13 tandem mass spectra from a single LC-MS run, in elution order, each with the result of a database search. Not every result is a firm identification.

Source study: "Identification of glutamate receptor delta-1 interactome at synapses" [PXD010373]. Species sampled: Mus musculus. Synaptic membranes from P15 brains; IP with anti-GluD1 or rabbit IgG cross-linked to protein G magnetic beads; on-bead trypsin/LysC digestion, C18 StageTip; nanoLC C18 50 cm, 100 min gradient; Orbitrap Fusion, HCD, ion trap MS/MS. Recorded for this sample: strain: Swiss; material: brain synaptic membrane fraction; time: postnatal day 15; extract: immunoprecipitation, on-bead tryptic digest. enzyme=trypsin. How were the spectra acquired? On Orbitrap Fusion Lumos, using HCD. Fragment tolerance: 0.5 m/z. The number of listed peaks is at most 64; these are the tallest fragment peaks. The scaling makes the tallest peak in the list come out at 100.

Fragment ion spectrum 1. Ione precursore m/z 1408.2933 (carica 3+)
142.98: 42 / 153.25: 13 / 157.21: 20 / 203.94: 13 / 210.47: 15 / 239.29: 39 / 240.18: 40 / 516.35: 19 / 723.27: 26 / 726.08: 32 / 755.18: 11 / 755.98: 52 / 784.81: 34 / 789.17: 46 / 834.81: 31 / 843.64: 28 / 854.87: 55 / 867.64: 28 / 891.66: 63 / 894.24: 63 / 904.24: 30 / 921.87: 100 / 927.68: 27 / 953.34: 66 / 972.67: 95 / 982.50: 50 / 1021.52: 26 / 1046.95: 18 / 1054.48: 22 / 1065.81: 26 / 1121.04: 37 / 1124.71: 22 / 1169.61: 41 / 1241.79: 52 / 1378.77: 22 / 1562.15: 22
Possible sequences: unknown

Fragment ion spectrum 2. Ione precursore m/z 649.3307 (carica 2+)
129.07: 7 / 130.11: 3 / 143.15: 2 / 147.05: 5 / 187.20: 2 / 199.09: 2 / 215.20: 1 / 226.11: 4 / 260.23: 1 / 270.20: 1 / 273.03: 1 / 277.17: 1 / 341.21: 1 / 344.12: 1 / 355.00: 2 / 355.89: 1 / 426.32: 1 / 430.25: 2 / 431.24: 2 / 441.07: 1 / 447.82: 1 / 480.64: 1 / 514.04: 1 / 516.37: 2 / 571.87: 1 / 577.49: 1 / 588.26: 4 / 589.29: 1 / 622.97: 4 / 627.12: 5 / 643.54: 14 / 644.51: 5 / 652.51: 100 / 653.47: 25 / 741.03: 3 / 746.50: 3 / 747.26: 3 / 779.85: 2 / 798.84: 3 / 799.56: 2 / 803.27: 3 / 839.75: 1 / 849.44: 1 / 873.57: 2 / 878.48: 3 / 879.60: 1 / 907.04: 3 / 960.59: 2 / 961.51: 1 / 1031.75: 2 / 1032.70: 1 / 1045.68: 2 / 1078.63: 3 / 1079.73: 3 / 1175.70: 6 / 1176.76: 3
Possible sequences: no reliable match

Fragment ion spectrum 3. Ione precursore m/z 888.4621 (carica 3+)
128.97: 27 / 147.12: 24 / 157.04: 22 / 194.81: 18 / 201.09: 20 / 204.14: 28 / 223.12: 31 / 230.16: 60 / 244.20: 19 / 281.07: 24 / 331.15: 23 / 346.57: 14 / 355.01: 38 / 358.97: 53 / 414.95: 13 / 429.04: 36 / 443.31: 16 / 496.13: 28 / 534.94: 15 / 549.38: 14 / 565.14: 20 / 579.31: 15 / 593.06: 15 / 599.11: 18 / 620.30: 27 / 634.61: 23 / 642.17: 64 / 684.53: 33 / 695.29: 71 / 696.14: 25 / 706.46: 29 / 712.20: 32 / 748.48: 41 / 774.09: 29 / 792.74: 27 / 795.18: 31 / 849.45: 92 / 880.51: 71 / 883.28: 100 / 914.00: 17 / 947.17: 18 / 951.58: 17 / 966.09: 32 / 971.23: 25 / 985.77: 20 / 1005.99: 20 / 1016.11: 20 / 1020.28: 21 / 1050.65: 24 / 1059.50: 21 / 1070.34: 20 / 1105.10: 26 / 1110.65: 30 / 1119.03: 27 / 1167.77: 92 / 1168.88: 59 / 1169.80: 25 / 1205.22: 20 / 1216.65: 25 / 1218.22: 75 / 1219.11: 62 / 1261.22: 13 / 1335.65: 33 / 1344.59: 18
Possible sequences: no confident match

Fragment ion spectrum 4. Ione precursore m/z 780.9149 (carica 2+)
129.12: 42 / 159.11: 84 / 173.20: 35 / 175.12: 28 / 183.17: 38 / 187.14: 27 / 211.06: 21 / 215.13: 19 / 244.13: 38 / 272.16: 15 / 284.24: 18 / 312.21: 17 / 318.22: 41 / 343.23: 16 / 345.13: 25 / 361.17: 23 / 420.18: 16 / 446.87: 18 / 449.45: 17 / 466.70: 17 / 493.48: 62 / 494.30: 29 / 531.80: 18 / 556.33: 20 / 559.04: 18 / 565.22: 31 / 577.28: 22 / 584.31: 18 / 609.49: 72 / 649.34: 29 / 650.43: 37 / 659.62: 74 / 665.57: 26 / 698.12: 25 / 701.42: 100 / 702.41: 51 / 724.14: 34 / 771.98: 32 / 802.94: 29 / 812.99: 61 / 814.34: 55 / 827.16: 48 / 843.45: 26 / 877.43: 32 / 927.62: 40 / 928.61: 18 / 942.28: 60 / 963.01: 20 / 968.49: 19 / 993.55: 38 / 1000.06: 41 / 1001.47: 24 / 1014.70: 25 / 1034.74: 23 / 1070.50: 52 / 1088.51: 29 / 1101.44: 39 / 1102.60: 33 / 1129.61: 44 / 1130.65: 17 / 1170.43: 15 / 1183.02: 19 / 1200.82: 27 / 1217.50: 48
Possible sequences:
- SSSVVSTVLPGPSSTR (0.90)
Ions assigned: y1 or b2 175.12, b3-H2O 244.13, b4-H2O 343.23, y3-H2O 345.13, b4 361.17, y13(2+) 650.43, y7 701.42, y7 isotope 702.41, p-H2O(2+) 771.98, y8 814.34, y10 or b11 1014.70, y11 1101.44, y11 isotope 1102.60, y12 1200.82

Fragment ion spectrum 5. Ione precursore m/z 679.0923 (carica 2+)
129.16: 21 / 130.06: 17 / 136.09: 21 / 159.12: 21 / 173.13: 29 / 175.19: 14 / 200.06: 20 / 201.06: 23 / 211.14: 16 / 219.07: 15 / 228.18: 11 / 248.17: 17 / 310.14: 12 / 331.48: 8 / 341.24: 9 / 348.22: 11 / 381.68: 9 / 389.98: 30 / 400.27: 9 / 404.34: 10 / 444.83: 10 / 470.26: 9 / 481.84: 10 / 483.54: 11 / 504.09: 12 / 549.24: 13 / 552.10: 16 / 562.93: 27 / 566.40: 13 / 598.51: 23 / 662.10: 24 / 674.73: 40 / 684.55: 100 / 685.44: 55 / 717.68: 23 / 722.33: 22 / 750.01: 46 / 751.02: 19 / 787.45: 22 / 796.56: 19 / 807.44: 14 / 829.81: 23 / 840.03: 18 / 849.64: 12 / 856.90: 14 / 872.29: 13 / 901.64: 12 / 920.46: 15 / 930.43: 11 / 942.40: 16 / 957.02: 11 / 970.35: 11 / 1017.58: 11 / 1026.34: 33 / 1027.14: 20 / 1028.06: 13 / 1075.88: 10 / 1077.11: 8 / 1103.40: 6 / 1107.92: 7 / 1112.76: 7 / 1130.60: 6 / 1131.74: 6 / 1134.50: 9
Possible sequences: no confident match

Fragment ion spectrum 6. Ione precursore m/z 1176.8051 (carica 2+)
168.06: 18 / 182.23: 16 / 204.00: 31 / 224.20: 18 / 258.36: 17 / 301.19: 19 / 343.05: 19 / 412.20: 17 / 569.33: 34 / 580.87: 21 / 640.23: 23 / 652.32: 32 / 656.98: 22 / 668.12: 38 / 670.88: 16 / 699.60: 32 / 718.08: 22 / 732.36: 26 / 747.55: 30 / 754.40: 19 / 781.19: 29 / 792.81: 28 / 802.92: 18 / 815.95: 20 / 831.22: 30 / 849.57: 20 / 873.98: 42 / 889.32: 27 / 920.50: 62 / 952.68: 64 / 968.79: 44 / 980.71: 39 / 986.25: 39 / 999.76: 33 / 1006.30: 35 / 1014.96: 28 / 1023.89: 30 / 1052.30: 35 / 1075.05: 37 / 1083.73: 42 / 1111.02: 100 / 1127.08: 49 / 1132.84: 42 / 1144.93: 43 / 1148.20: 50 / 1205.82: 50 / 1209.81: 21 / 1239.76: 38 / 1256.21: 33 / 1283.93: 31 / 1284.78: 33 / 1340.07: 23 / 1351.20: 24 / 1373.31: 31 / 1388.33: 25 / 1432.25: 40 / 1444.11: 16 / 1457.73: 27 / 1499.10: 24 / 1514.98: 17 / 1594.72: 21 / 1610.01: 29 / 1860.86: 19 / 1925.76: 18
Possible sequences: none found

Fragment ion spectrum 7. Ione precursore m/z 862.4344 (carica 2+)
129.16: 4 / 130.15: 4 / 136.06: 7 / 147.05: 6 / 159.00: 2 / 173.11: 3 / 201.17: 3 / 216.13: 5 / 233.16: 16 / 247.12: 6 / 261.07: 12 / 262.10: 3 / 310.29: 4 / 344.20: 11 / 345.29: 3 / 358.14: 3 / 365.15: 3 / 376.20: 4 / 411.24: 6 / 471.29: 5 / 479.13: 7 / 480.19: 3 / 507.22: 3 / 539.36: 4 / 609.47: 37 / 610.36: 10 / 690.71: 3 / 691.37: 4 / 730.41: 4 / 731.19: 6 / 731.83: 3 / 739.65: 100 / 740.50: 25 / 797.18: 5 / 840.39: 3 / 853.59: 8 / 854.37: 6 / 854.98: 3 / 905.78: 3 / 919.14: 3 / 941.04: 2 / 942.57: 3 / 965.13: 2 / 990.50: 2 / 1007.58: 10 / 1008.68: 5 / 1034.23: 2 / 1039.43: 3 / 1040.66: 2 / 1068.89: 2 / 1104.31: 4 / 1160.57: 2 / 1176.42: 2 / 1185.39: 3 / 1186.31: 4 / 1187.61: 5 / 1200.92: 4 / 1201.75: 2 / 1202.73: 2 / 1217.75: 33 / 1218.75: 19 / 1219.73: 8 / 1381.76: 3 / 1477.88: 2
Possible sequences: not identified

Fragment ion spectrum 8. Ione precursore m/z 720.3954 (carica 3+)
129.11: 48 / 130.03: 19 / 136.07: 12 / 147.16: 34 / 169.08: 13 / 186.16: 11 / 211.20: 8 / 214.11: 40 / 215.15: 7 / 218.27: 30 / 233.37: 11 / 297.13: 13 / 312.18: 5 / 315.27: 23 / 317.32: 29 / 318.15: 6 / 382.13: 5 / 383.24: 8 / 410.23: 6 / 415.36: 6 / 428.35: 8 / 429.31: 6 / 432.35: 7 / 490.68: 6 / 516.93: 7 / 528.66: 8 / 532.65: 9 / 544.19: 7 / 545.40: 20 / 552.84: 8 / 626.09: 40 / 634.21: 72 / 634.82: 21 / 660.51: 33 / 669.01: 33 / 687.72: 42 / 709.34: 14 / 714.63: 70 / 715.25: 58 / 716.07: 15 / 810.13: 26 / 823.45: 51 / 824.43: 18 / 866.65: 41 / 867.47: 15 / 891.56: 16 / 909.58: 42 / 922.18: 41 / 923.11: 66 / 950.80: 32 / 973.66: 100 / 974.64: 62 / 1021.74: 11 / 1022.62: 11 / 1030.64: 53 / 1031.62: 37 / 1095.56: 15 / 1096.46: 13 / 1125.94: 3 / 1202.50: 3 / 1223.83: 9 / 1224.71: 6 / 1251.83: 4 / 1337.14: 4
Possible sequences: no confident match

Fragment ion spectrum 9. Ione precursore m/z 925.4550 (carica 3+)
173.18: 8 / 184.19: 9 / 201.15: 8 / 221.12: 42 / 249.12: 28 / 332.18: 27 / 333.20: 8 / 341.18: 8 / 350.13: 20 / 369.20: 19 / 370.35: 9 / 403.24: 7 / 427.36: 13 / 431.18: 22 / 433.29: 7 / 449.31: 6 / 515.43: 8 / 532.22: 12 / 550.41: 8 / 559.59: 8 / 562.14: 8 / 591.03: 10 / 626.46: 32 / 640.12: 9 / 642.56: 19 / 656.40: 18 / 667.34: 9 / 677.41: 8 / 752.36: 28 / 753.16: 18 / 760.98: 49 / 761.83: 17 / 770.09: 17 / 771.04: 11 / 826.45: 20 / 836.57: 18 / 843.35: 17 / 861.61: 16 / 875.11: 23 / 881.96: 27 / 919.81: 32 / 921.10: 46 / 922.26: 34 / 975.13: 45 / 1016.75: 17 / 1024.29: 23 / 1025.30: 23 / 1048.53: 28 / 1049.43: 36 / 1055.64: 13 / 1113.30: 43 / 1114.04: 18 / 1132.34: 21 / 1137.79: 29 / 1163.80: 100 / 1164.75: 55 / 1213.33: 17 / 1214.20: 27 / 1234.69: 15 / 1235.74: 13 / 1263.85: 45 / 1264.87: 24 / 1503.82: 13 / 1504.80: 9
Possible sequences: no peptide assigned

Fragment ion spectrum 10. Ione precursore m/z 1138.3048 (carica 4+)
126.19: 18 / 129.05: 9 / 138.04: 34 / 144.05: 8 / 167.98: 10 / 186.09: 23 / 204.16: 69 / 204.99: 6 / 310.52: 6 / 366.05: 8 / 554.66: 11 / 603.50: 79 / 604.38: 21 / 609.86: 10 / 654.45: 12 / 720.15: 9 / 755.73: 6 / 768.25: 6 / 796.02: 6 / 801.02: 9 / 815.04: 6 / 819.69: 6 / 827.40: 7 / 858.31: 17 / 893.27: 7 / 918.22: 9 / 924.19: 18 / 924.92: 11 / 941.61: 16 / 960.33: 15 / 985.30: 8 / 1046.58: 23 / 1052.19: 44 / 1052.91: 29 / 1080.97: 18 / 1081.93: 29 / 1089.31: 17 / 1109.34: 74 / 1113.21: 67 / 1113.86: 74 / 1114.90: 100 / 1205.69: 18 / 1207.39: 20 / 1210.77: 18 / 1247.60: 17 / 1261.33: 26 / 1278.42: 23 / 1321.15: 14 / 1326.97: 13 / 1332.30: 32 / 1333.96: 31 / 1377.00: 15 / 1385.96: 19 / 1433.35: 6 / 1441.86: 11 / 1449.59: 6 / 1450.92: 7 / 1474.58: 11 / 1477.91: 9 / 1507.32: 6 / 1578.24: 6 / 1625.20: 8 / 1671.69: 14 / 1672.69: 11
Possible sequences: unassigned

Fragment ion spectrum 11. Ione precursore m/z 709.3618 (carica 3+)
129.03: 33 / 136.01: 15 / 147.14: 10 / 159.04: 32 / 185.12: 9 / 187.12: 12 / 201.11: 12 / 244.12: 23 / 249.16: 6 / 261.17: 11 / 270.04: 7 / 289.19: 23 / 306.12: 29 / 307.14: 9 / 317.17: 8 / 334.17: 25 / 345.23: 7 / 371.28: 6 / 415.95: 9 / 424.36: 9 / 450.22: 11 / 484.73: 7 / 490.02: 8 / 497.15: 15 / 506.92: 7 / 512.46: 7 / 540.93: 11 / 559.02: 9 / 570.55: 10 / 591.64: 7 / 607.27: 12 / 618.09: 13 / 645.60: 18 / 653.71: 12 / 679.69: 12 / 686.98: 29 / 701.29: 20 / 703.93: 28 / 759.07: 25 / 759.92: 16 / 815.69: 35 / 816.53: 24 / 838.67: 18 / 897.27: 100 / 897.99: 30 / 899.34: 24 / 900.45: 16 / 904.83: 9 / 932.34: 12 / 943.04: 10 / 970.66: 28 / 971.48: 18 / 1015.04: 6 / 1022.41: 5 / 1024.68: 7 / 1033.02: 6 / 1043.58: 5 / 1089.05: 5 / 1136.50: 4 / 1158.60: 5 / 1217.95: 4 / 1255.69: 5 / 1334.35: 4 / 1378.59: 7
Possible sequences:
- WFYIDFGGLKPSGSEPTPK (0.90)
Ions assigned: y1-H2O 129.03, imm. Y 136.01, y1 147.14, imm. W 159.04, y2 244.12, b3(2+) 249.16, a2 306.12, b2 334.17, y3 345.23, y9(2+) 450.22, b3 497.15, b11-H2O(2+) 653.71, y14(2+) 701.29, y15(2+) 759.07, y16(2+) 815.69, y17(2+) 897.27, y9 899.34, y9 isotope 900.45, y18(2+) 970.66

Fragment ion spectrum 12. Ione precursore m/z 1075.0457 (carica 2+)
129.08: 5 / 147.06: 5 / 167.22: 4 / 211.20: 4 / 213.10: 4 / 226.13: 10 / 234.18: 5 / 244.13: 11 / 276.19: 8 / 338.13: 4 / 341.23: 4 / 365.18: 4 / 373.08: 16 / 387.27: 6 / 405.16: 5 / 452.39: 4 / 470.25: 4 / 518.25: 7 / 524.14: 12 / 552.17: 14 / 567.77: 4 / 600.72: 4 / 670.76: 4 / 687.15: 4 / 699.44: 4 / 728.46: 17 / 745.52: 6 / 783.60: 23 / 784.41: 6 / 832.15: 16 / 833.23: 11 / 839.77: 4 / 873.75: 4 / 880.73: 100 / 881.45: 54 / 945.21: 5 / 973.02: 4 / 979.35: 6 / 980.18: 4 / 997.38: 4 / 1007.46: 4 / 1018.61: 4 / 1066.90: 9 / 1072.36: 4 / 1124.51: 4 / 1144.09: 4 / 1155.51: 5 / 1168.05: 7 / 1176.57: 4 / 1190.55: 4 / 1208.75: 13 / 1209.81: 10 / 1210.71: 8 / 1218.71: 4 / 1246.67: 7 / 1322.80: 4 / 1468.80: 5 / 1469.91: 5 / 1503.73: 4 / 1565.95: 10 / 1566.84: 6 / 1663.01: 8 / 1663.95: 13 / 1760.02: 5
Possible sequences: no peptide assigned

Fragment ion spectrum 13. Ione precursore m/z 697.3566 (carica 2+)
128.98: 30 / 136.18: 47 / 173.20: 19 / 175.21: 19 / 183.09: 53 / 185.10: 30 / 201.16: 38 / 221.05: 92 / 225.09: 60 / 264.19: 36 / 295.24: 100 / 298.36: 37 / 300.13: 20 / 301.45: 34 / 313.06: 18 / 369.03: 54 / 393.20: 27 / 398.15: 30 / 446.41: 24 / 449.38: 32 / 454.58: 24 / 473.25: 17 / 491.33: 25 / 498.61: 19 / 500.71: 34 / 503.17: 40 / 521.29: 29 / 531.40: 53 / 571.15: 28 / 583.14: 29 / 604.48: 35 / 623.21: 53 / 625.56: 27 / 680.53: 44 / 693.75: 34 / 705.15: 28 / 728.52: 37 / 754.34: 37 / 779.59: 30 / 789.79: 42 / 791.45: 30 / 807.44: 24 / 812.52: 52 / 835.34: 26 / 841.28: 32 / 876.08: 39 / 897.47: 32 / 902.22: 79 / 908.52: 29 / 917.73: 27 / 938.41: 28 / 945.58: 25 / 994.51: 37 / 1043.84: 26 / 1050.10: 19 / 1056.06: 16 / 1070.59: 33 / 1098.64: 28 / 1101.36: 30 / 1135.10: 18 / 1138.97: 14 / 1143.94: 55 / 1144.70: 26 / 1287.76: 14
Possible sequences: unassigned